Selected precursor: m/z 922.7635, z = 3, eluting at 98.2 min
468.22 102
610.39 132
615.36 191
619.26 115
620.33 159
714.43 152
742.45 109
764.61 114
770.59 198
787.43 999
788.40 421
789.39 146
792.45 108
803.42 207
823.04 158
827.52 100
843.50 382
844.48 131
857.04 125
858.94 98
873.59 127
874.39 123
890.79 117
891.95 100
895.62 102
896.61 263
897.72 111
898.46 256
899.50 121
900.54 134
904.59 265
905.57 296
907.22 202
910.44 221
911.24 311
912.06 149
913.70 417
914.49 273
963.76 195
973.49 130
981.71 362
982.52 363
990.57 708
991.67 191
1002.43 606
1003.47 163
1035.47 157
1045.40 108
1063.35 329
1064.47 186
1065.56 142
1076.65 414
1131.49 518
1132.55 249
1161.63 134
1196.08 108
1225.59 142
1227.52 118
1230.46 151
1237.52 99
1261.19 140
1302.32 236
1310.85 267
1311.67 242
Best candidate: AYHEQLTVADITNSC[Carbamidomethyl]FEPANQMVK
Conf.: tentative
Alternatives: AYHEQLSVGEITNSC[Propionamide]FEPANQMVK (doubtful)
More than one sequence is compatible with the scan.
Neutral mass: 2765.269 Da
Peak assignments (first sequence): [(619.26, "y_5"), (787.43, "y_7"), (1063.35, "y_9"), (742.45, "b_6"), (843.50, "b_7"), (990.57, "b_17²⁺"), (1131.49, "b_20²⁺"), (1261.19, "b_22²⁺"), (898.46, "y_8-H2O"), (981.71, "b_17-H2O²⁺"), (1310.85, "b_23²⁺ or y_11"), (788.40, "y_7 iso1"), (844.48, "b_7 iso1"), (899.50, "y_8-H2O iso1"), (1064.47, "y_9 iso1")]

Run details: The sample comes from Magallana gigas. Conditions of this sample: material: gill mitochondria; extract: phosphoprotein-enriched mitochondrial proteins. Digested with trypsin. How were the ions fragmented? By CID. Fragment masses are of low resolution, good to about 0.5 m/z.